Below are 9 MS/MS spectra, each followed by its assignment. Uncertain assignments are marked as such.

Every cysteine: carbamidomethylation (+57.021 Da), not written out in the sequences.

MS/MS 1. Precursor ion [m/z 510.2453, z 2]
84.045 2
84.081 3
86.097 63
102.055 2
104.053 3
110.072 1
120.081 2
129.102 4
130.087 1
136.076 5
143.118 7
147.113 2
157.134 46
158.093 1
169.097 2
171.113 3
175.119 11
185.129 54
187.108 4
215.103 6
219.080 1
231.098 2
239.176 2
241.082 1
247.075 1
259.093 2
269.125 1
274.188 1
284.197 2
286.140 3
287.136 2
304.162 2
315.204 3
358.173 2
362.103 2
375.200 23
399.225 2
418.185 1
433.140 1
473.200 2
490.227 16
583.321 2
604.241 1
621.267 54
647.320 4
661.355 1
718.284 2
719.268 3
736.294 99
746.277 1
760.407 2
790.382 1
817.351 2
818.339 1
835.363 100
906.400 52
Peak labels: 736.294 [y6], 86.097 [imm L/I], 621.267 [y5], 175.119 [y1], 143.118 [a1], 104.053 [imm M], 171.113 [b1], 84.081 [imm K-NH3], 719.268 [y6-NH3], 399.225 [b3], 284.197 [b2], 231.098 [internal EE-CO], 718.284 [y6-H2O], 102.055 [imm E], 84.045 [imm E-H2O], 259.093 [internal EE], 158.093 [y1-NH3], 241.082 [internal EE-H2O], 604.241 [y5-NH3]
Assignment: (ac)-KLN(deam)EEMGR
Est. probability: 98%

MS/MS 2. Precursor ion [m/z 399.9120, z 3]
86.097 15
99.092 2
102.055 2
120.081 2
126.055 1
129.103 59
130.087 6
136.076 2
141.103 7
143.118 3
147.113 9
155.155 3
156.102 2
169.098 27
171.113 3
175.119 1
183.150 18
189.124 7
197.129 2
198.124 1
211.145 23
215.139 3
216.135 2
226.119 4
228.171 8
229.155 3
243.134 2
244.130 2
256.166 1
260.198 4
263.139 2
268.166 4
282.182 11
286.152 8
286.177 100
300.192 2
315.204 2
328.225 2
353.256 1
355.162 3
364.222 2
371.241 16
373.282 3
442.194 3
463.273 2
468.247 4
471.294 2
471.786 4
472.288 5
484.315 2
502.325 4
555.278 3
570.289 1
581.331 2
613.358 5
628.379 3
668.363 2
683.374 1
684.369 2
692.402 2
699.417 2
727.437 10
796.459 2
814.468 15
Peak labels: 129.103 [y1-H2O], 814.468 [y7], 86.097 [imm L/I], 727.437 [y6], 147.113 [y1], 130.087 [y1-NH3], 472.288 [y8++ iso1], 613.358 [y5-NH3], 260.198 [y2], 471.786 [y8++], 502.325 [y4], 373.282 [y3], 796.459 [y7-H2O], 364.222 [y6++], 463.273 [y8-NH3++], 102.055 [imm E], 484.315 [y4-H2O]
Assignment: (ac)-VIKSPQELIK as its M+1 isotope
Est. probability: 99%

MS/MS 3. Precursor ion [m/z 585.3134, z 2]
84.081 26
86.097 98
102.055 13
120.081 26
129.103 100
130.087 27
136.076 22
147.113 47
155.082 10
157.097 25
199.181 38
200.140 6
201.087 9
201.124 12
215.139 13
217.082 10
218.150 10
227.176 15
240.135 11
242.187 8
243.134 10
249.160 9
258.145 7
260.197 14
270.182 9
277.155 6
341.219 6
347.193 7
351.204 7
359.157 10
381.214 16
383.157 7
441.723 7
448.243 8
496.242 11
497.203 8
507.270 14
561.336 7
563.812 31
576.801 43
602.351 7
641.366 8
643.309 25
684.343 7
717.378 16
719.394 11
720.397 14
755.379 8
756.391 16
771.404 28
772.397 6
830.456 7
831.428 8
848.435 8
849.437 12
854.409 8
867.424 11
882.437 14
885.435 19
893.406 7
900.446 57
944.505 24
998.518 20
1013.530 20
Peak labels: 129.103 [y1-H2O], 86.097 [imm L/I], 900.446 [y7], 147.113 [y1], 771.404 [y6], 130.087 [y1-NH3], 120.081 [imm F], 84.081 [imm K-NH3], 643.309 [y5], 136.076 [imm Y], 1013.530 [y8], 381.214 [y3], 507.270 [y8++], 882.437 [y7-H2O], 102.055 [imm E], 201.124 [y2-NH3], 496.242 [y4], 218.150 [y2], 497.203 [internal FDYA], 441.723 [y7-H2O++], 772.397 [y6 iso1], 200.140 [y2-H2O]
Assignment: (ac)-LIEKFDYAK as its M+1 isotope
Est. probability: 90%

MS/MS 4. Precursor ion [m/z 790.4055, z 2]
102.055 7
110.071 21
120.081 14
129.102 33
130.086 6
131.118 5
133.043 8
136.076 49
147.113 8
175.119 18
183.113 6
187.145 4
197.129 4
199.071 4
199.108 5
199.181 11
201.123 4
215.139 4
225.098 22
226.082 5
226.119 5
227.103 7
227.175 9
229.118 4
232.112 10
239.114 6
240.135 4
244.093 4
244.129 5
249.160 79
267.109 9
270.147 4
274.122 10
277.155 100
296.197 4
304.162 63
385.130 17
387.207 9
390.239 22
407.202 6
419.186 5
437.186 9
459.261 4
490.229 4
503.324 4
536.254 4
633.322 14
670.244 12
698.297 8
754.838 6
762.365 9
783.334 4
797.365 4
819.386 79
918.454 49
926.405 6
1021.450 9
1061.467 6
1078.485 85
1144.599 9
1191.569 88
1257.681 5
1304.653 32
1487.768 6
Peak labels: nothing assigned
Assignment: not identified

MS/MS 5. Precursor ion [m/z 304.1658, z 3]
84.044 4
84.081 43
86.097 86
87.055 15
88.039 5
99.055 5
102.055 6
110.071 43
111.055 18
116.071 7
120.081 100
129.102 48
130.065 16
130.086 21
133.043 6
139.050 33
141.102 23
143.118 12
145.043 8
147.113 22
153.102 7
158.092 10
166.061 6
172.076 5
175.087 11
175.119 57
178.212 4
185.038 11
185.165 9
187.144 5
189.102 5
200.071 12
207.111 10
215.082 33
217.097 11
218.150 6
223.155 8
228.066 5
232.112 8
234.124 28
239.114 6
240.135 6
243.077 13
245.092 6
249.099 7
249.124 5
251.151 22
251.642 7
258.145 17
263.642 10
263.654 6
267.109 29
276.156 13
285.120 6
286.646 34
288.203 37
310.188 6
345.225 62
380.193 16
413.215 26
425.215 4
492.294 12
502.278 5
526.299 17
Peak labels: 120.081 [imm F], 86.097 [imm L/I], 345.225 [y3], 175.119 [y1], 288.203 [y2], 492.294 [y4], 158.092 [y1-NH3], 245.092 [b2-H2O]
Assignment: (ac)-YGRFGIR
Est. probability: 90%

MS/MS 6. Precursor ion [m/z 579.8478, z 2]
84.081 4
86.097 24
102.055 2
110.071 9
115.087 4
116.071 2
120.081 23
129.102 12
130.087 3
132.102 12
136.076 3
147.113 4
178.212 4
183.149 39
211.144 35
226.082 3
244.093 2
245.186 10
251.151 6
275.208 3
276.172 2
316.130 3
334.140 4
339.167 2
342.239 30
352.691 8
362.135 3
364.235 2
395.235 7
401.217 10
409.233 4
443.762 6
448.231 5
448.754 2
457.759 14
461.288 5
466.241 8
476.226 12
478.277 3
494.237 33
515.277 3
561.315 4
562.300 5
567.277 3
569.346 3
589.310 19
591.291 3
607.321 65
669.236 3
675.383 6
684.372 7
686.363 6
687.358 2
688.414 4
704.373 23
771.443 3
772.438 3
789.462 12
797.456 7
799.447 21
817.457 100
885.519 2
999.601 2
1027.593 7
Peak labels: nothing assigned
Assignment: no confident match

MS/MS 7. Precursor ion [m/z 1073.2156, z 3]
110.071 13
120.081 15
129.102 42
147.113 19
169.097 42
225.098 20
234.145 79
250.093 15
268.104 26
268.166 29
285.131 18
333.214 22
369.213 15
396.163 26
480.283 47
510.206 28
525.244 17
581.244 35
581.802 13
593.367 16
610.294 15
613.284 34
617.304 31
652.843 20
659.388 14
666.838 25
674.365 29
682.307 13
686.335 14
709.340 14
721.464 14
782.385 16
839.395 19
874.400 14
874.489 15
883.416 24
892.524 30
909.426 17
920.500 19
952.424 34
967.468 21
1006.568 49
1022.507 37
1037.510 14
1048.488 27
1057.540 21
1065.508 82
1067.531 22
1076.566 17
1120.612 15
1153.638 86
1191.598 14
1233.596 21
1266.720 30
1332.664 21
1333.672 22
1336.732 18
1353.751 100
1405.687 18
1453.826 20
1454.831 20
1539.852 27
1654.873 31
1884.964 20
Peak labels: 1353.751 [y12], 1153.638 [y10], 1065.508 [b9], 234.145 [y2], 1006.568 [y9], 480.283 [y4], 169.097 [internal PA], 129.102 [y1-H2O], 581.244 [b5], 613.284 [internal PAVTED], 952.424 [b8], 617.304 [b11++], 1654.873 [y15], 892.524 [y8], 1266.720 [y11], 268.166 [internal PAV], 510.206 [b4], 1048.488 [b9-NH3], 1539.852 [y14], 666.838 [b12++], 333.214 [y3], 1333.672 [b12 iso1], 967.468 [b18-NH3++], 1332.664 [b12], 1233.596 [b11], 1884.964 [y17], 147.113 [y1], 839.395 [b15++], 1336.732 [y12-NH3], 1076.566 [y20++], 593.367 [y5], 120.081 [imm F], 369.213 [internal PAVT], 709.340 [b6], 874.400 [b16-NH3++], 721.464 [y6], 1191.598 [b22++], 1037.510 [a9], 110.071 [imm H]
Assignment: (ac)-SHQN(deam)AKQDLPAVTEDSVSLFNGNKIFVSK as its M+1 isotope
Est. probability: 55%
Alternatives: (ac)-SHQ(deam)NAKQDLPAVTEDSVSLFNGNKIFVSK as its M+1 isotope - 45%

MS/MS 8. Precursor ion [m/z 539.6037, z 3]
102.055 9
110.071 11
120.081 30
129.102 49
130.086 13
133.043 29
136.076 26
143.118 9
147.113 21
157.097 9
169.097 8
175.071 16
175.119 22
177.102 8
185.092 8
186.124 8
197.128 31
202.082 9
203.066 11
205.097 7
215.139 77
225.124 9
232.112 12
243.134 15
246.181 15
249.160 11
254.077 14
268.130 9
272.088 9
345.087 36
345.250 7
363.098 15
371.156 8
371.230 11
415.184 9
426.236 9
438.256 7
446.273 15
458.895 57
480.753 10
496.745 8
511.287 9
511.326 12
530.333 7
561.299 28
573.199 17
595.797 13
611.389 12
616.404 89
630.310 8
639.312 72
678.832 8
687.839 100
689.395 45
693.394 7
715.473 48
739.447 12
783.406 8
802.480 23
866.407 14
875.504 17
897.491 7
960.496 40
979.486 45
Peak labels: nothing assigned
Assignment: unknown

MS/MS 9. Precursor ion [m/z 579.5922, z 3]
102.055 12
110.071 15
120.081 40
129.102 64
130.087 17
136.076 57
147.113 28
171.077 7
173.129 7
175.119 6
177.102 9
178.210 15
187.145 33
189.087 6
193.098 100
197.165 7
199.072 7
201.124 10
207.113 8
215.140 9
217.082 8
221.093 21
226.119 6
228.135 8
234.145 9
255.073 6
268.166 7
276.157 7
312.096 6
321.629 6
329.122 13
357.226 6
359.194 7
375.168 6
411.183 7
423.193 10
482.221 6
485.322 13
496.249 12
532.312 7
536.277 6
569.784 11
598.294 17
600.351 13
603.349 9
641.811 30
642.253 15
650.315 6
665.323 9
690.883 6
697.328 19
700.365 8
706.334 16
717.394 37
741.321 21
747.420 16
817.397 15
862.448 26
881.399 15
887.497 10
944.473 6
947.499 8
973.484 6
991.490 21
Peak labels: nothing assigned
Assignment: unknown

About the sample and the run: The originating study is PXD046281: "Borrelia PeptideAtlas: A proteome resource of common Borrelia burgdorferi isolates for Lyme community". Species: Borreliella burgdorferi.